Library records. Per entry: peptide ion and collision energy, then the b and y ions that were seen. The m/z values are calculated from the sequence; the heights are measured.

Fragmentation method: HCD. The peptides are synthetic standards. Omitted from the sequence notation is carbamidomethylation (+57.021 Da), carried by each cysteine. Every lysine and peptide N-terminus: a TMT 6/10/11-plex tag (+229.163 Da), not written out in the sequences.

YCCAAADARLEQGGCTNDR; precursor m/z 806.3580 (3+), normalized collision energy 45
175.119/1.00 y1 | 290.146/0.08 y2 | 393.234/0.24 b1 | 404.189/0.08 y3 | 505.237/0.06 y4 | 553.264/0.21 b2 | 634.789/0.04 b9++ | 665.267/0.03 y5 |
688.820/0.26 y12++ | 713.295/0.29 b3 | 722.289/0.05 y6 | 755.853/0.02 b11++ | 779.310/0.19 y7 | 784.332/0.37 b4 | 855.369/0.24 b5 | 907.369/0.14 y8 |
926.406/0.07 b6 | 1036.411/0.13 y9 | 1041.433/0.29 b7 | 1112.470/0.05 b8 | 1149.495/0.14 y10

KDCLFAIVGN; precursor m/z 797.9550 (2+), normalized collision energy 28
133.061/0.03 y1 | 190.082/0.04 y2 | 289.151/0.07 y3 | 402.235/0.02 y4 | 473.272/0.01 y5 | 561.823/0.14 b5++ | 587.428/0.01 b1 | 597.341/0.63 b6++ |
653.883/1.00 b7++ | 702.455/0.05 b2 | 703.418/0.71 b8++ | 731.928/0.26 b9++ | 975.570/0.01 b4 | 1122.638/0.02 b5 | 1193.675/0.04 b6 | 1306.759/0.04 b7

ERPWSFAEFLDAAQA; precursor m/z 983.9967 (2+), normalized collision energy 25
218.114/0.17 y2 | 690.351/0.08 b9++ | 746.893/0.17 b10++ | 804.406/1.00 b11++ | 804.894/0.67 y14++ | 839.925/0.58 b12++ | 875.444/0.75 b13++ | 939.473/0.92 b14++

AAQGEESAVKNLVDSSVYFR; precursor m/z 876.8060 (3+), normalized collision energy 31
175.119/0.16 y1 | 301.207/0.14 b1 | 322.187/0.03 y2 | 372.244/0.11 b2 | 485.251/0.05 y3 | 500.303/0.11 b3 | 686.367/0.08 b5 | 715.406/0.24 b10++ |
758.383/0.68 y6 | 772.428/0.16 b11++ | 778.935/0.11 y11++ | 815.410/0.11 b6 | 828.470/0.11 y12++ | 828.970/0.24 b12++ | 863.988/0.05 y13++ | 873.410/0.11 y7 |
878.504/0.16 b13++ | 902.442/0.03 b7 | 907.504/0.16 y14++ | 936.017/1.00 b14++ | 972.025/0.11 y15++ | 972.479/0.16 y8 | 973.479/0.08 b8 | 979.533/0.05 b15++ |
1023.049/0.08 b16++ | 1065.057/0.14 y17++ | 1072.584/0.19 b17++ | 1085.563/0.05 y9 | 1129.087/0.11 y18++ | 1154.115/0.16 b18++ | 1164.605/0.22 y19++ | 1199.605/0.11 y10 |
1227.650/0.16 b19++ | 1556.863/0.03 y11

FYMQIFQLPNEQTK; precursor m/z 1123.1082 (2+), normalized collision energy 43
376.276/0.45 y1 | 377.239/1.00 b1 | 477.323/0.30 y2 | 540.302/0.84 b2 | 605.382/0.14 y3 | 671.342/0.55 b3 | 734.425/0.09 y4 | 799.401/0.82 b4 |
848.468/0.05 y5 | 912.485/0.29 b5 | 945.520/0.35 y6 | 1058.604/0.06 y7 | 1059.553/0.15 b6 | 1187.612/0.09 b7 | 1333.731/0.01 y9

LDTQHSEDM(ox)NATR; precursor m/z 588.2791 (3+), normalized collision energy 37
175.119/0.15 y1 | 276.167/0.04 y2 | 343.254/0.07 b1 | 347.204/0.05 y3 | 412.727/0.22 b5++ | 456.243/0.19 b6++ | 458.281/0.42 b2 | 461.247/0.09 y4 |
520.764/0.07 b7++ | 538.725/0.08 y9++ | 559.329/0.29 b3 | 578.278/0.14 b8++ | 608.282/0.07 y5 | 651.795/0.03 b9++ | 687.387/1.00 b4 | 708.817/0.03 b10++ |
723.309/0.07 y6 | 744.335/0.01 b11++ | 824.446/0.04 b5 | 852.352/0.10 y7 | 939.384/0.20 y8 | 1076.443/0.03 y9

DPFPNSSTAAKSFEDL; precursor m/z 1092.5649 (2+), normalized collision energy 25
345.197/0.93 b1 | 442.250/0.03 b2 | 589.318/0.36 b3 | 686.371/0.02 b4 | 787.933/0.28 b11++ | 798.409/0.16 y13++ | 800.414/0.05 b5 | 831.449/0.08 b12++ |
871.944/0.02 y14++ | 887.446/0.04 b6 | 904.983/0.12 b13++ | 920.470/0.29 y15++ | 967.530/0.06 y6 | 969.504/0.32 b14++ | 974.478/0.03 b7 | 1027.018/1.00 b15++ |
1038.567/0.05 y7 | 1075.526/0.05 b8 | 1109.604/0.05 y8 | 1146.563/0.04 b9 | 1210.652/0.02 y9 | 1217.600/0.04 b10 | 1297.684/0.04 y10 | 1384.716/0.03 y11 |
1595.811/0.13 y13 | 1839.933/0.13 y15

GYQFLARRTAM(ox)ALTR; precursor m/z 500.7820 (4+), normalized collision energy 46
175.119/1.00 y1 | 276.167/0.24 y2 | 287.192/0.58 b1 | 389.251/0.23 y3 | 407.907/0.05 b8+++ | 441.589/0.05 b9+++ | 450.255/0.92 b2 | 460.288/0.50 y4 |
465.268/0.04 b10+++ | 533.306/0.16 b7++ | 546.309/0.02 y9++ | 578.314/0.75 b3 | 581.827/0.01 y10++ | 609.336/0.01 b14+++ | 611.356/0.02 b8++ | 661.880/0.02 b9++ |
697.399/0.16 b10++ | 725.382/0.19 b4 | 838.466/0.04 b5 | 909.503/0.03 b6 | 1065.604/0.02 b7

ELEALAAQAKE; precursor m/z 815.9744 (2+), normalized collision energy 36
148.060/0.10 y1 | 359.213/0.81 b1 | 472.297/0.52 b2 | 505.318/0.71 y2 | 576.355/0.52 y3 | 601.339/1.00 b3 | 672.377/0.90 b4 | 704.414/0.33 y4 |
742.448/0.67 b10++ | 775.451/0.52 y5 | 785.461/0.71 b5 | 846.488/0.57 y6 | 856.498/0.52 b6 | 927.535/0.33 b7 | 959.572/0.33 y7 | 1030.609/0.29 y8 |
1055.593/0.24 b8 | 1126.631/0.14 b9 | 1159.652/0.24 y9 | 1272.736/0.14 y10